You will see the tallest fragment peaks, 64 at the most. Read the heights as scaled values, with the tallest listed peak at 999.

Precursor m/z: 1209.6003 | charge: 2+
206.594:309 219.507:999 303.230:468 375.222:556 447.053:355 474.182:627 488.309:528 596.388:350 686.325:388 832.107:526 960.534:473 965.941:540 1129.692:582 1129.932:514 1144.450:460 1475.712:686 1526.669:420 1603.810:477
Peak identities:
mz,ion
375.222,y3
488.309,y4
960.534,y8
1475.712,y13
1603.810,y14
474.182,b5
686.325,b7
965.941,b18(2+)
Peptide: VSGDDVIEKDSPESPFEVIIDK
P(correct): 0.90
Modifications: none
Monoisotopic mass: 2417.1850 Da
Share of listed intensity explained: 46%
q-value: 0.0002
Protein match: Reticulon-3 (RTN3, O95197)
Species: Homo sapiens
Observed mass: 2417.186 Da
Stretches of unproven order: V1-D5, V6-I7, D10-S14, P15-V18, I20-K22

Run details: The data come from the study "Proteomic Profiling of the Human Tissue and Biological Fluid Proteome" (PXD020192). Source species: Homo sapiens. Enzyme used for proteolysis: trypsin. Fragmentation was carried out by HCD, with Q Exactive HF as the instrument.